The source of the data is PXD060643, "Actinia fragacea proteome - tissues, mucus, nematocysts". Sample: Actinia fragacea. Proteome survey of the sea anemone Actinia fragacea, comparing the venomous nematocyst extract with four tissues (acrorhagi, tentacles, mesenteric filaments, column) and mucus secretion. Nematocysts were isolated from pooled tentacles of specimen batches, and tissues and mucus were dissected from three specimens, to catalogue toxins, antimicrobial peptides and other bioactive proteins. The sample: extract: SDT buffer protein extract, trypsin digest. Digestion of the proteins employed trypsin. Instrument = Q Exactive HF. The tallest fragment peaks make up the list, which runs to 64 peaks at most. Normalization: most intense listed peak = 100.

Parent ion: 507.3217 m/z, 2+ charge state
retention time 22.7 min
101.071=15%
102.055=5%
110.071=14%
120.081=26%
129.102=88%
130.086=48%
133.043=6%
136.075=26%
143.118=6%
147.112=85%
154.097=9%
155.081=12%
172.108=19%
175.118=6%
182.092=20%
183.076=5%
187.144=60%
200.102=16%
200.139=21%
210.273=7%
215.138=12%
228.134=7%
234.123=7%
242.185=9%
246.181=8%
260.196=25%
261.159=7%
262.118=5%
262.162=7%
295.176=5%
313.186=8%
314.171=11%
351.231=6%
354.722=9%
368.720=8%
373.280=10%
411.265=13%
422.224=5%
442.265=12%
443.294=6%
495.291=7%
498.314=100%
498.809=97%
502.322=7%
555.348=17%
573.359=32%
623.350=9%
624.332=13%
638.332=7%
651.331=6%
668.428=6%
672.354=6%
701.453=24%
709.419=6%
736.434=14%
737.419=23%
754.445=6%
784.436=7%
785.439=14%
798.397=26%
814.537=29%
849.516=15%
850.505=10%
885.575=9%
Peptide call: QALKAELLK
Est. probability: 0.99
Competing matches: none in contention
Bonds covered: 8 of 8
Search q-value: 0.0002
From protein: Major antigen-like (LOC116302485, A0A6P8ILG1)
Residues whose order the peaks leave open: none
Fragment annotation:
101.071=15% <a1>
102.055=5% <imm. E>
110.071=14% <unknown>
120.081=26% <unknown>
129.102=88% <y1-H2O>
130.086=48% <y1-NH3>
133.043=6% <unknown>
136.075=26% <unknown>
143.118=6% <unknown>
147.112=85% <y1>
154.097=9% <unknown>
155.081=12% <unknown>
172.108=19% <a2>
175.118=6% <unknown>
182.092=20% <b2-H2O>
183.076=5% <b2-NH3>
187.144=60% <unknown>
200.102=16% <b2>
200.139=21% <int KA>
210.273=7% <unknown>
215.138=12% <unknown>
228.134=7% <unknown>
234.123=7% <unknown>
242.185=9% <y2-H2O>
246.181=8% <unknown>
260.196=25% <y2>
261.159=7% <unknown>
262.118=5% <unknown>
262.162=7% <unknown>
295.176=5% <b3-H2O>
313.186=8% <b3>
314.171=11% <int AEL>
351.231=6% <y6²⁺>
354.722=9% <unknown>
368.720=8% <b7-H2O²⁺>
373.280=10% <y3>
411.265=13% <unknown>
422.224=5% <unknown>
442.265=12% <int LKAE>
443.294=6% <y8²⁺>
495.291=7% <b5-NH3>
498.314=100% <p-H2O²⁺>
498.809=97% <p-NH3²⁺>
502.322=7% <y4>
555.348=17% <y5-H2O>
573.359=32% <y5>
623.350=9% <b6-H2O>
624.332=13% <b6-NH3>
638.332=7% <unknown>
651.331=6% <unknown>
668.428=6% <unknown>
672.354=6% <unknown>
701.453=24% <y6>
709.419=6% <unknown>
736.434=14% <b7-H2O>
737.419=23% <b7-NH3>
754.445=6% <b7>
784.436=7% <unknown>
785.439=14% <unknown>
798.397=26% <unknown>
814.537=29% <y7>
849.516=15% <b8-H2O>
850.505=10% <b8-NH3>
885.575=9% <y8>